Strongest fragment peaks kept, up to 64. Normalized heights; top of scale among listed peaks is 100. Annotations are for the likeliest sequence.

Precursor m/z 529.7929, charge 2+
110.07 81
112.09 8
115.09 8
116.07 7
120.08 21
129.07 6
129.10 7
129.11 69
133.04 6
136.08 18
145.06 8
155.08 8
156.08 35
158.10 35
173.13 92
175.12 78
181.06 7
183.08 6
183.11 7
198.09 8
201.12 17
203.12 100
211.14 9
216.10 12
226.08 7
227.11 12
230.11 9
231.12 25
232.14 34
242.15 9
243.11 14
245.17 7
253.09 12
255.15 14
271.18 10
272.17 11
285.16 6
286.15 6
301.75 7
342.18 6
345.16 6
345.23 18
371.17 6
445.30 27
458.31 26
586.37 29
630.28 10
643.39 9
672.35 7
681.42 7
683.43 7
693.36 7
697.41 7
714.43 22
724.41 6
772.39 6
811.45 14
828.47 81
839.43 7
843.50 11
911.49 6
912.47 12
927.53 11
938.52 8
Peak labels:
112.09 imm(R-NH3)
175.12 y1
203.12 a2
231.12 b2
232.14 y2
342.18 internal VNQ
345.16 b3
345.23 y3
371.17 internal NQQ
458.31 y4
586.37 y5
697.41 y6-NH3
714.43 y6
811.45 y7-NH3
828.47 y7
927.53 y8
Shortlist:
  MVNQQLLGR (prob. 0.99)
Mods: none | Elemental formula: C44H79N15O13S | Calculated monoisotopic mass: 1057.5702 Da | Precursor error: +0.9 ppm | Explained intensity: 40% | Source protein: P2X purinoceptor 7 (P2RX7, Q99572) | Order not shown by the fragments: none

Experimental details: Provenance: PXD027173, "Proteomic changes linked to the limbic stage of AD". Sample: Homo sapiens. The sample: material: brain tissue, entorhinal cortex; clinical group: Alzheimer's disease (Braak stage III-IV); extract: NAS-d3 chemical acetylation, unenriched peptides (global proteome and acetylome). Protease: trypsin. The instrument was Q Exactive HF, and the fragmentation method was HCD.